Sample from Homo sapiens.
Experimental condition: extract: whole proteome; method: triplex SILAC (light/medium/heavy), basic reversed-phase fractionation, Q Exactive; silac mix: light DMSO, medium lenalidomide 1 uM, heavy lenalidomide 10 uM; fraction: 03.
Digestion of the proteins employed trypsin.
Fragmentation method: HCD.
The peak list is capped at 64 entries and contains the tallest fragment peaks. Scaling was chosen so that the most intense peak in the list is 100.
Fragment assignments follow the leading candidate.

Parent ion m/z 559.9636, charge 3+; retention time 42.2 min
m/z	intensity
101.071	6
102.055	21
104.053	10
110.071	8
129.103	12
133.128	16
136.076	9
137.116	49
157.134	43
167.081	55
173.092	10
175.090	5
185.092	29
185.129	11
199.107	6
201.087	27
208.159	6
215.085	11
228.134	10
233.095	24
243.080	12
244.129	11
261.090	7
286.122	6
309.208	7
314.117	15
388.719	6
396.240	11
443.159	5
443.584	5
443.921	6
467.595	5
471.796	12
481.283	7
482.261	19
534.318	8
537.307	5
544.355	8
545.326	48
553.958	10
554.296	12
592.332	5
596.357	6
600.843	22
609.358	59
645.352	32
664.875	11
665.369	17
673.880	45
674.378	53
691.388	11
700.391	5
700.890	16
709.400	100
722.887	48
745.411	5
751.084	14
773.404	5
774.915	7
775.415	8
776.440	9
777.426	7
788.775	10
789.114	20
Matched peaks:
544.355  y4
471.796  y7(2+) +RLE
545.326  y8(2+) +F
609.358  y9(2+) +Q
673.880  y10(2+) +E
709.400  y11(2+) +A
774.915  y12(2+) +M
261.090  b2 +EM
129.103  y1-H2O
600.843  y9-NH3(2+)
664.875  y10-H2O(2+)
665.369  y10-NH3(2+)
700.391  y11-H2O(2+)
700.890  y11-NH3(2+)
243.080  b2-H2O
314.117  b3-H2O
443.159  b4-H2O
102.055  a1
233.095  a2
553.958  precursor-H2O(3+)
173.092  AE-CO internal
201.087  AE internal
101.071  immonium Q
104.053  immonium M
554.296  precursor-H2O(3+)+i
674.378  y10(2+)+i
775.415  y12(2+)+i
Match: EMAEQFRLEQIRK
Match probability: 99%
Modifications: none
Elemental formula: C72H120N22O22S
Theoretical neutral mass: 1676.8668 Da
Error: +1.3 ppm
Cleavages seen: 7 of 12
Organism: Homo sapiens
Order taken from the database: R7-E9, Q10-K13